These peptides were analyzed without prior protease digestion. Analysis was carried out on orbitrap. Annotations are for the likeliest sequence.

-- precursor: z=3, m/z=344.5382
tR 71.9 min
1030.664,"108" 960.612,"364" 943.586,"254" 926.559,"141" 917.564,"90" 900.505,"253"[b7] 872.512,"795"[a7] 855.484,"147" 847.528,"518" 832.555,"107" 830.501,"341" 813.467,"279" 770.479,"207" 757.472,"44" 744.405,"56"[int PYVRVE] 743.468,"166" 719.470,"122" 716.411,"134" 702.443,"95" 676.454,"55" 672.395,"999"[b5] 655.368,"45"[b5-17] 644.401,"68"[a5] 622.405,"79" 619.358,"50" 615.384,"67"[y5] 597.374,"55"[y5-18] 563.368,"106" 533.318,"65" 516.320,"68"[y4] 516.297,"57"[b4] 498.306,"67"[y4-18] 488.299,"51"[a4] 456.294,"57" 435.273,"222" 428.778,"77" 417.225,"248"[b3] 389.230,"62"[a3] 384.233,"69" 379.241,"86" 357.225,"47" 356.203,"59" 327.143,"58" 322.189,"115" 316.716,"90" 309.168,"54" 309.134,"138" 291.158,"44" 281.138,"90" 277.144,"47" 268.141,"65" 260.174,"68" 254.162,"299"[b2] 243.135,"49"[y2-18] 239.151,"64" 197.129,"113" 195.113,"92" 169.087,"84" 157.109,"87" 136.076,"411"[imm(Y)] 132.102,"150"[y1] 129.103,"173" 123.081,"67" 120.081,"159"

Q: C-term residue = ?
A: L/I, that is, leucine or isoleucine.

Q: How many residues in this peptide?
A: Its length is 8 residues.

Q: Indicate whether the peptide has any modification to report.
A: None to report.

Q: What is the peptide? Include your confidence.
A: RPYVRVEL
Confidence in the match: 99%

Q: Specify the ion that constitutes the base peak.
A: The peak at m/z 672.395 is the ion b5, which here means the first 5 residues (RPYVR), charge 1+.